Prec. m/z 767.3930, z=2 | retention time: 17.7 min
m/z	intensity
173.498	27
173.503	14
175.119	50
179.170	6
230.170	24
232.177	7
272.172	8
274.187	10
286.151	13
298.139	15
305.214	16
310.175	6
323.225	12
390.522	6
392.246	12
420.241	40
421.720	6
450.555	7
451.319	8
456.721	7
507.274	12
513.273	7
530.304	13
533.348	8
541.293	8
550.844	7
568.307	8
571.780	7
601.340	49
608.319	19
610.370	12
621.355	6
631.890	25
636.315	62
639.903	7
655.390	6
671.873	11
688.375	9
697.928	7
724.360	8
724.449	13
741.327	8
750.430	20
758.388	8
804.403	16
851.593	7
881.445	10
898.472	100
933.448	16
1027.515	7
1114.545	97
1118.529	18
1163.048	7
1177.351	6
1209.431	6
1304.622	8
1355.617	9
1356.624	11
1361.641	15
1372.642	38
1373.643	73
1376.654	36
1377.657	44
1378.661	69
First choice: [+304.2071]-DSEPAEAGGIQR - near certain
Mods: a TMTpro tag on the N-terminus | Formula: C57[13C]7H105N17[15N]2O24 | Theoretical neutral mass: 1532.7755 Da | Error: -2.7 ppm | Matched intensity: 47% | Bonds covered: 8 of 11 | Source protein: Sorting nexin 9 (Snx9, A0A8I6A3C7) | Residues: 244-255 | Organism: Rattus norvegicus | Stretches of unproven order: P4-A5, I10-Q11
Peak labels: y1 at 175.119, y2-17 at 286.151, EPA internal at 298.139, intact tag at 305.214, a1 at 392.246, b1 at 420.241, b2 at 507.274, y5-17 at 513.273, y5 at 530.304, y6 at 601.340, a3 at 608.319, b3 at 636.315, precursor-18(2+) at 758.388, b5 at 804.403, y9-17 at 881.445, y9 at 898.472, b6 at 933.448, y10 at 1027.515, y11 at 1114.545, b9 at 1118.529

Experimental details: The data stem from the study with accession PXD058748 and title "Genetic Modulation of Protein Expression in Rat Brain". Origin (species): Rattus norvegicus. Sample conditions: material: whole brain. The digesting enzyme was trypsin. MS instrument: Orbitrap Fusion | fragmentation: HCD.